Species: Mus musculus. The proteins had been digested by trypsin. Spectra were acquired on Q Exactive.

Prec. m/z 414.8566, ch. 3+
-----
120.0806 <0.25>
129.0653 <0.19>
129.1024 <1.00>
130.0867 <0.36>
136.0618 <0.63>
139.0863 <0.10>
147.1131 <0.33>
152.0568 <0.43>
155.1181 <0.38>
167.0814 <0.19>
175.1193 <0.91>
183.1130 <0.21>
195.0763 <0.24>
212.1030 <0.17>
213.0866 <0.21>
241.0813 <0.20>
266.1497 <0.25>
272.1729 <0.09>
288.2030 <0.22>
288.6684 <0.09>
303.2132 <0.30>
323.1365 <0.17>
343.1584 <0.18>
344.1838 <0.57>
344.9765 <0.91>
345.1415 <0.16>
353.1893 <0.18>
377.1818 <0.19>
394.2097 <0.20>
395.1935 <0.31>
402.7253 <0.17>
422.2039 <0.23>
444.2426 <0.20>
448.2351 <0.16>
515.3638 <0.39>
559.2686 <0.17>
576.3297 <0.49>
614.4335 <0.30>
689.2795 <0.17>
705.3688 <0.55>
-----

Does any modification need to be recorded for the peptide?
Yes, record phosphorylation on T3 and carbamidomethylation on C6.

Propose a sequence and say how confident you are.
1. QET[Phospho]VEC[Carbamidomethyl]LRK | very high, 99%

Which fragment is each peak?
129.1024  y1-H2O
344.1838  y5-H2O++
705.3688  y5
576.3297  y4
130.0867  y1-NH3
147.1131  y1
303.2132  y2
394.2097  y6-NH3++
444.2426  y7-H3PO4++
241.0813  b2-NH3
353.1893  y5++
559.2686  int EC[Carbamidomethyl]LR
402.7253  y6++
288.6684  y4++

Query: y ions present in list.
y1, y2, y4, y5 and y6.

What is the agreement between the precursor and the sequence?
The theoretical value, m/z 414.8565, yields a relative error of +0.3 ppm.

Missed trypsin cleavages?
1 found, after R8.